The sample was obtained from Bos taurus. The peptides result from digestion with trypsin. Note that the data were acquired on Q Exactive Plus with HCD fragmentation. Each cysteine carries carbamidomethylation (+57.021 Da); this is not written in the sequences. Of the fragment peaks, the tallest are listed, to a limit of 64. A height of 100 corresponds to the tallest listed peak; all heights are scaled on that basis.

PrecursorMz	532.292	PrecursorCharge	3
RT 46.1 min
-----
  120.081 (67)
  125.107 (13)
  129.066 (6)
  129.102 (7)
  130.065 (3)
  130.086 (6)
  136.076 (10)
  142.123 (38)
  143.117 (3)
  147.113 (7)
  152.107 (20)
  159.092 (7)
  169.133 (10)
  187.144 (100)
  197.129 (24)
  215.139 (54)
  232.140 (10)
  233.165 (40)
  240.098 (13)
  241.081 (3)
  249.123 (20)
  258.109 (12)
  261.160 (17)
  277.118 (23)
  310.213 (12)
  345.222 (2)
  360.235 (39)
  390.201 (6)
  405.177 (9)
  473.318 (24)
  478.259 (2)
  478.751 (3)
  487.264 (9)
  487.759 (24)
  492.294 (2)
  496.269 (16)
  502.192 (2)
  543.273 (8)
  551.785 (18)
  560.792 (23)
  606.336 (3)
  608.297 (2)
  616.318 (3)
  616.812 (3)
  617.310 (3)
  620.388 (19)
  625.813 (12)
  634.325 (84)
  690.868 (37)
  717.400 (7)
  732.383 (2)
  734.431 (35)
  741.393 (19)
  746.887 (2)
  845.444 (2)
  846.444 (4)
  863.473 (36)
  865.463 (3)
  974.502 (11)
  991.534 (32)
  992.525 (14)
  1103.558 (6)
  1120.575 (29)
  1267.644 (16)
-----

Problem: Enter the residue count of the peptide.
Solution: 13 amino acid residues.

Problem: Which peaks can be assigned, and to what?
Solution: 187.144 (a2), 634.325 (y10++), 120.081 (Imm-F), 215.139 (b2), 233.165 (internal IF-CO), 360.235 (y3), 690.868 (y11++), 863.473 (y7), 734.431 (y6), 991.534 (y8), 1120.575 (y9), 473.318 (y4), 197.129 (b2-H2O), 487.759 (y8-NH3++), 560.792 (y9++), 277.118 (internal FE), 249.123 (internal FE-CO), 741.393 (y12++), 620.388 (y5), 551.785 (y9-H2O++), 261.160 (internal IF), 1267.644 (y10), 496.269 (y8++), 240.098 (internal EQ-H2O), 310.213 (b3-H2O), 258.109 (internal EQ), 625.813 (y10-NH3++), 974.502 (y8-NH3), 487.264 (y8-H2O++), 405.177 (internal FEQ), 147.113 (y1), 717.400 (y6-NH3), 129.102 (y1-H2O), 130.086 (y1-NH3), 390.201 (internal IFE), 846.444 (y7-NH3)

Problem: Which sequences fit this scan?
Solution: LTIFEQENFLGRK
Match confidence: 0.99

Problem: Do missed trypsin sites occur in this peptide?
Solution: 1 missed, following R12.